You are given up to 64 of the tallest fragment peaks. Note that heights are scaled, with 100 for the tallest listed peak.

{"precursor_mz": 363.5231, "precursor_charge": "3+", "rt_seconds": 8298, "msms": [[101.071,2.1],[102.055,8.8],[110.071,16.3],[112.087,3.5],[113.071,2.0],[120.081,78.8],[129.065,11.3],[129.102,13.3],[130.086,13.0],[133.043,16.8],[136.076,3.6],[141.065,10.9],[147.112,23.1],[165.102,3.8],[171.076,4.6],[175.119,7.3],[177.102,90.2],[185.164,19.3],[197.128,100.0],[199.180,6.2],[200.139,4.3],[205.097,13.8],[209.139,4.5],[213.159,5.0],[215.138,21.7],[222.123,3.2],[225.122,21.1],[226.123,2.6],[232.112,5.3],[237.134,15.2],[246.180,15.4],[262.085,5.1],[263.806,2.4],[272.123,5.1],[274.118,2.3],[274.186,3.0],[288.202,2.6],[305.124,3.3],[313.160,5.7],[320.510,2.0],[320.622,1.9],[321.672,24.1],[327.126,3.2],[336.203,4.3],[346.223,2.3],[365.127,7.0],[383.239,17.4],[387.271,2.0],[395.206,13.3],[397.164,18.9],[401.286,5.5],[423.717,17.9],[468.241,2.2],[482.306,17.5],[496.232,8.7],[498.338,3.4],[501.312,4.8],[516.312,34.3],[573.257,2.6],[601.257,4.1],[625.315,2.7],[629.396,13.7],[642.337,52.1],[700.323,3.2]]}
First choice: ELGFC[Carbamidomethyl]VHVK
Confidence: 99%
Alternatives: none in contention
Explained intensity: 65%
Bonds covered: 8 of 8
Measured neutral mass: 1087.547 Da
Residues whose order the peaks leave open: none
Identified fragments: 102.055: a(1), 110.071: imm(H), 120.081: imm(F), 129.102: y(1)-18, 130.086: y(1)-17, 133.043: imm(C(cam)), 147.112: y(1), 177.102: internal GF-28, 205.097: internal GF, 209.139: internal VH-28, 215.138: a(2), 225.122: b(2)-18, 237.134: internal VH, 246.180: y(2), 263.806: y(6)^3, 313.160: y(5)-17^2, 320.510: y(8)^3, 321.672: y(5)^2, 336.203: internal VHV, 365.127: internal GFC[Carbamidomethyl], 383.239: y(3), 395.206: y(6)^2, 397.164: internal C[Carbamidomethyl]VH, 423.717: y(7)^2, 482.306: y(4), 496.232: internal C[Carbamidomethyl]VHV, 625.315: y(5)-17, 642.337: y(5)

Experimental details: Organism of origin: Homo sapiens. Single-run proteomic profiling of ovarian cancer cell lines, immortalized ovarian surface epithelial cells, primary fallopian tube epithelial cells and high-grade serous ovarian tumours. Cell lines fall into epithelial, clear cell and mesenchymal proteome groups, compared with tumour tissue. For digestion, trypsin was used. The method of fragmentation was HCD.